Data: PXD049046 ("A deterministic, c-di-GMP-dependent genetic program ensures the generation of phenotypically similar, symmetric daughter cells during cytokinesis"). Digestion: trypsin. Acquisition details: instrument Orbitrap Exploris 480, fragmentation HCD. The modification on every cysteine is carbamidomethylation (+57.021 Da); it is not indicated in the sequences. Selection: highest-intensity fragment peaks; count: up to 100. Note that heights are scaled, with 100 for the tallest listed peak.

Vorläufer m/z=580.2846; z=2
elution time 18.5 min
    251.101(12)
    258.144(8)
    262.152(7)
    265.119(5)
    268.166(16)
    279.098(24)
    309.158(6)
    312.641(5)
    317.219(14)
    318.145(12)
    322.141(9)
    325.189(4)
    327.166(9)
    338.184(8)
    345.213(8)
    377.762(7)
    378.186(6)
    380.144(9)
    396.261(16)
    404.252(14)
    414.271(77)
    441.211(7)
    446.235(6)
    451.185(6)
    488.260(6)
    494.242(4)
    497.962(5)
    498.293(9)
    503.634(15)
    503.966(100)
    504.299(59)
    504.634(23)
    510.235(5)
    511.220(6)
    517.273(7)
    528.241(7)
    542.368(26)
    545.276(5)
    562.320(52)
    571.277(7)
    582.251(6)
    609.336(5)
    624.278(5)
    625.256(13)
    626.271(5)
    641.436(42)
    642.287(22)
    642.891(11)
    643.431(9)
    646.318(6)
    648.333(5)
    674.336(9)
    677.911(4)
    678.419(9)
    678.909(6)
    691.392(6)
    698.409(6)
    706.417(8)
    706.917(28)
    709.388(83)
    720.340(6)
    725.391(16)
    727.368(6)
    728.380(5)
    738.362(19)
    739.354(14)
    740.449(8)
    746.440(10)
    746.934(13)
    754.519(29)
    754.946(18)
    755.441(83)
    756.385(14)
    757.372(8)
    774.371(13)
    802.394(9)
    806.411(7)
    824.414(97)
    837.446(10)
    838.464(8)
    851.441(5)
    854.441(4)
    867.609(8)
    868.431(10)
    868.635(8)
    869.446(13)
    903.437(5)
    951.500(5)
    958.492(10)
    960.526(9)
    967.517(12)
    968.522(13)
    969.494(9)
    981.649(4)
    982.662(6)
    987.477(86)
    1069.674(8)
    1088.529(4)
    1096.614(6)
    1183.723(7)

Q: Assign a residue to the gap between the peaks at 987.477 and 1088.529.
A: Observed 101.052, residue mass 101.048, matched to threonine (T).

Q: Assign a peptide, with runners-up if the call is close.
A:
1. ATYDFGTSGLK (99%)

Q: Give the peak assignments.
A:
- y8, 824.414
- y9, 987.477
- y7, 709.388
- y6, 562.320
- y4, 404.252
- y3, 317.219
- b3-H2O, 318.145
- int. TYD, 380.144
- int. SGL, 258.144
- precursor-H2O²⁺, 571.277
- y8-H2O, 806.411
- b4, 451.185
- y9²⁺, 494.242
- y10, 1088.529